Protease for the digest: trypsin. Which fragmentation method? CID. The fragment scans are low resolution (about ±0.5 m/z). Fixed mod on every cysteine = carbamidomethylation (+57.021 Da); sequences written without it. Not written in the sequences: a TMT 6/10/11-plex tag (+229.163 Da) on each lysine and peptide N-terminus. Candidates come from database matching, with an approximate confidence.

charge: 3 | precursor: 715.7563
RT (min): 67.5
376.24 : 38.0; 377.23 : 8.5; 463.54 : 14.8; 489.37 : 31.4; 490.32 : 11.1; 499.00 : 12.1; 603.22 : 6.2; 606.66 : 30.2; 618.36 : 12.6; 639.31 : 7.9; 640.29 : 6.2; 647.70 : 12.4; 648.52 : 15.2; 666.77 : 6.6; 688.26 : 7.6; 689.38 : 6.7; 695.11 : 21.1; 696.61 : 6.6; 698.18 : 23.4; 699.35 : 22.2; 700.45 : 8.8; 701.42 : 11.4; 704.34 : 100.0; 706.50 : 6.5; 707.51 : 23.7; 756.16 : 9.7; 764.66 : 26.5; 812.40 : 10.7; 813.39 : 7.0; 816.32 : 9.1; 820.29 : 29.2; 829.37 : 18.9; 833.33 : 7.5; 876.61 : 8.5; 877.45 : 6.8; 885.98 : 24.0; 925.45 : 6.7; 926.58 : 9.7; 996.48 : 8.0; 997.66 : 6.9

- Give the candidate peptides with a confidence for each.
  NEIIILANTTNTELK
How sure: 0.99
Not ruled out: n/a

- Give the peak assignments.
  y1 = 376.24; y2 = 489.37; y3 = 618.36; y5 = 833.33; b5 = 812.40; b6 = 925.45; b7 = 996.48; b7++ = 499.00; b9++ = 606.66; b12++ = 764.66; b13++ = 829.37; b14++ = 885.98; y4-H2O = 701.42; b14-H2O++ = 876.61; y1 iso1 = 377.23; y2 iso1 = 490.32; b5 iso1 = 813.39

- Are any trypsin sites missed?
  It has none.

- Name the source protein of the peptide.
  Twinfilin-1 (TWF1, Q12792), residues 209 to 223.

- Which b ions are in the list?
  b5, b6, b7, b9, b12, b13 and b14.

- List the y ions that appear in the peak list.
  y1, y2, y3 and y5.